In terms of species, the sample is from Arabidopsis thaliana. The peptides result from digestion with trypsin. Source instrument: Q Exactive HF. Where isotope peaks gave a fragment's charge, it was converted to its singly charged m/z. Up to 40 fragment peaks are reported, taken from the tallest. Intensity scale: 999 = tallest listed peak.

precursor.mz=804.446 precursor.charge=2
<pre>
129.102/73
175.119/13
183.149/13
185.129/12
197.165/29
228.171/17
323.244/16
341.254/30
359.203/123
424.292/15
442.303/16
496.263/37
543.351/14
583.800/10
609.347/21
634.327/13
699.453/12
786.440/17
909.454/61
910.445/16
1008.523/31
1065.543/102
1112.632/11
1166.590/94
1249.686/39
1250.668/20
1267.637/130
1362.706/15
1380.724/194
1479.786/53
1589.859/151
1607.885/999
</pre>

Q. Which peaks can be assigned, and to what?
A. 175.119 -> y1; 228.171 -> b2; 323.244 -> b3-H2O; 341.254 -> b3; 359.203 -> y3; 424.292 -> b4-H2O; 442.303 -> b4; 496.263 -> y4; 543.351 -> b5; 583.800 -> y11++; 609.347 -> y5; 634.327 -> y12++; 909.454 -> y8; 1008.523 -> y9; 1065.543 -> y10; 1112.632 -> b11; 1166.590 -> y11; 1249.686 -> b12; 1267.637 -> y12; 1362.706 -> y13-H2O; 1380.724 -> y13; 1479.786 -> y14; 1607.885 -> precursor

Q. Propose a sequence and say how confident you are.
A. KVLTTGVNGELHPSR
Match confidence: high, 99%

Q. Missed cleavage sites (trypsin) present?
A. Cleavage was missed after K1, for a total of 1.

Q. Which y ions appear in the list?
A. y1, y3, y4, y5, y8, y9, y10, y11, y12, y13 and y14.